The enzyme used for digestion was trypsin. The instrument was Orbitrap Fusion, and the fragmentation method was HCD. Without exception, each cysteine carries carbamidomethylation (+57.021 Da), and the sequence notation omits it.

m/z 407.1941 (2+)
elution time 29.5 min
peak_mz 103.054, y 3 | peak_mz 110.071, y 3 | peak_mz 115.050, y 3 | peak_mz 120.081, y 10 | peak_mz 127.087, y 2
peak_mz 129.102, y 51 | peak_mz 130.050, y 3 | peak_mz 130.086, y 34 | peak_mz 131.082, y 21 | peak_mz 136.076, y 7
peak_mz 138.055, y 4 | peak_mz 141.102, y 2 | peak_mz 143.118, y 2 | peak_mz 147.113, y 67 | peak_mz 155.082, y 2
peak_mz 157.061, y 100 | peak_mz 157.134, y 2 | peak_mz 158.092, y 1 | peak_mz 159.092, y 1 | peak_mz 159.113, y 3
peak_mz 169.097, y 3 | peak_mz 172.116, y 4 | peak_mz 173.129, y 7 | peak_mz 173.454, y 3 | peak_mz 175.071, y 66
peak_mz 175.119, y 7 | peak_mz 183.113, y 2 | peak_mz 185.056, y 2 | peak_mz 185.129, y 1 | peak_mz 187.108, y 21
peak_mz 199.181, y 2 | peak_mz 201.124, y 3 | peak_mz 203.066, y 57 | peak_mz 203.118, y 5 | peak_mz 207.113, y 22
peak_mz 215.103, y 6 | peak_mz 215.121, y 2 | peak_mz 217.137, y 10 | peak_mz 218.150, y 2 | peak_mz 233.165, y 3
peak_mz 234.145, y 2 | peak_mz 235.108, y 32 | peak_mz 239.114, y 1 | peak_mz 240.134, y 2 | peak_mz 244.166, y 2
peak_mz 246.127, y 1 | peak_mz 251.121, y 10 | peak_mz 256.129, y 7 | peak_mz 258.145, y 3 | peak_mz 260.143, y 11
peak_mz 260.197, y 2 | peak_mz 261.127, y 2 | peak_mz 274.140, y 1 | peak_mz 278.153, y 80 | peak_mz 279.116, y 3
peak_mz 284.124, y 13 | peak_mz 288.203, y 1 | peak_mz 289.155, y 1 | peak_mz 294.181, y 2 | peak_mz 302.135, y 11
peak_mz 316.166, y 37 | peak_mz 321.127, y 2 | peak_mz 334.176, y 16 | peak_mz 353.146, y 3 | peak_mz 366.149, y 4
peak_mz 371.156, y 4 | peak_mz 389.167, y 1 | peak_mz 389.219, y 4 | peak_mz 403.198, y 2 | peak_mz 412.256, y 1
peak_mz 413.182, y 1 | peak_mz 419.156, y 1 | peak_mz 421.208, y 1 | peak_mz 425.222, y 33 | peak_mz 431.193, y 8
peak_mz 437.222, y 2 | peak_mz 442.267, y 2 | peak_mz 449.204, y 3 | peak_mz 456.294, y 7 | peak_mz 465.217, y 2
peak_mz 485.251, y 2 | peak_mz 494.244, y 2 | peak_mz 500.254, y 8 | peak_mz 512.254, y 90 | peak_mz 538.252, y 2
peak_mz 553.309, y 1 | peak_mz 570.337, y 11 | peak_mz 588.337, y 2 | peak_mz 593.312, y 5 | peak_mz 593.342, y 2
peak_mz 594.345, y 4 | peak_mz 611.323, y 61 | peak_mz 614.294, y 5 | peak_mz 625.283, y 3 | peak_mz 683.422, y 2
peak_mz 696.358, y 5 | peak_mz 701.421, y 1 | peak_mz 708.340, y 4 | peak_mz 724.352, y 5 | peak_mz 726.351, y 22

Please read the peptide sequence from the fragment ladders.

The precursor appears at m/z 407.1941 with charge 2+; its neutral mass is 812.374 Da.

y series | from C-terminus | start H2O + H+ (19.018):
y1 147.113: +128.095 = K
y2 278.153: +131.040 = M
y3 425.222: +147.069 = F
y4 512.254: +87.032 = S
y5 611.323: +99.069 = V
y6 726.351: +115.028 = D
What is left from the last y ion to MH+: 87.03 = S

b series, read from the N-terminus, beginning at a proton (1.007):
b2 203.066: +202.059 = a gap (could be A + M, or D + S, in either order)
b3 302.135: +99.069 = V
b4 389.167: +87.032 = S
Subtracting water and the last b ion from MH+: 406.20 = an open gap

The spectrum is assigned to SDVSFMK, calculated mass 812.374 Da.

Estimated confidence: 0.99
Fragment matches: [(512.254, "y4"), (278.153, "y2"), (147.113, "y1"), (175.071, "a2"), (611.323, "y5"), (203.066, "b2"), (129.102, "y1-H2O"), (316.166, "internal VSF-H2O"), (130.086, "y1-NH3"), (425.222, "y3"), (235.108, "internal SF"), (207.113, "internal SF-CO"), (726.351, "y6"), (187.108, "internal VS"), (334.176, "internal VSF"), (284.124, "b3-H2O"), (260.143, "y2-H2O"), (302.135, "b3"), (120.081, "immonium F"), (251.121, "internal FM-CO"), (215.103, "internal DV"), (593.312, "y5-H2O"), (371.156, "b4-H2O"), (708.340, "y6-H2O"), (366.149, "internal SFM"), (169.097, "internal VS-H2O"), (279.116, "internal FM"), (159.113, "internal VS-CO"), (449.204, "internal DVSF"), (494.244, "y4-H2O"), (185.056, "b2-H2O"), (261.127, "y2-NH3"), (465.217, "internal VSFM"), (274.140, "a3"), (389.167, "b4")]